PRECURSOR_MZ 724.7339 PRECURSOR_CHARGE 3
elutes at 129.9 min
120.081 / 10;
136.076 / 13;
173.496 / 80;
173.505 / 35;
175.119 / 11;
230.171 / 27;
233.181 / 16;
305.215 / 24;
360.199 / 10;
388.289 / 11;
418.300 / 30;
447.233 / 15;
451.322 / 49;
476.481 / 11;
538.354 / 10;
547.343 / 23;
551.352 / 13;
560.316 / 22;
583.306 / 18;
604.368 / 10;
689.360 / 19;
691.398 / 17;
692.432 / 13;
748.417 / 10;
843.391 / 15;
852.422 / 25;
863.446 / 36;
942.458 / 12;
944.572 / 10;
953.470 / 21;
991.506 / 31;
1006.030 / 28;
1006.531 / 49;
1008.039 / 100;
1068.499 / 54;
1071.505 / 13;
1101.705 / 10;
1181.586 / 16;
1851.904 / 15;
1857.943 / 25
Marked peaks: 136.076 = immonium Y, 305.215 = intact tag, 451.322 = y1, 551.352 = y4^2, 583.306 = b2, 843.391 = b4, 942.458 = b5, 1071.505 = b6, 1101.705 = y4
Call: [TMTpro]-YDEMVESMK[TMTpro]K[TMTpro] (confidence 99%)
Modified residues: a TMTpro tag on the N-terminus, a TMTpro tag on K9 and a TMTpro tag on K10
Calculated mass: 2171.1788 Da
Precursor mass error: +0.5 ppm
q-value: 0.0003
Protein's organism: Mus musculus
Precursor neutral mass: 2171.180 Da
Order taken from the database: Y1-D2, E3-M4, S7-K9

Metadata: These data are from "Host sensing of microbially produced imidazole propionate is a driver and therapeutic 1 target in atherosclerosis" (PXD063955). The sample was sourced from Mus musculus. The sample was digested using trypsin. Mass spectrometer Orbitrap Fusion, fragmentation HCD.